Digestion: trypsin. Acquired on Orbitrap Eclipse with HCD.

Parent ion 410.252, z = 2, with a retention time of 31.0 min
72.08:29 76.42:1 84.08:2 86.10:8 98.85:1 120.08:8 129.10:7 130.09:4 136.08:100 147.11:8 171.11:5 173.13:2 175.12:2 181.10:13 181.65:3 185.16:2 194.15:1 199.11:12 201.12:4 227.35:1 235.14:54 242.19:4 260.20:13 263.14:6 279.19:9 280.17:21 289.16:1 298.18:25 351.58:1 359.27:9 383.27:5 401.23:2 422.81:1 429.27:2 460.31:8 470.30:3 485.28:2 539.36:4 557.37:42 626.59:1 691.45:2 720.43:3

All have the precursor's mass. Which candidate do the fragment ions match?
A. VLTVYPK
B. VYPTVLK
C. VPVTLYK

The answer is B, VYPTVLK. Ion matches (b and y): 2 for A, 8 for B and 2 for C.

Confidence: 0.99
Fragment assignments: 72.08 = immonium V | 84.08 = immonium K-NH3 | 86.10 = immonium L/I | 129.10 = y1-H2O | 130.09 = y1-NH3 | 136.08 = immonium Y | 147.11 = y1 | 171.11 = internal-PT-CO | 173.13 = internal-TV-CO | 181.10 = internal-PT-H2O | 199.11 = internal-PT | 201.12 = internal-TV | 235.14 = a2 | 242.19 = y2-H2O | 260.20 = y2 | 263.14 = b2 | 279.19 = y5(2+) | 280.17 = internal-PTV-H2O | 298.18 = internal-PTV | 359.27 = y3 | 460.31 = y4 | 539.36 = y5-H2O | 557.37 = y5 | 720.43 = y6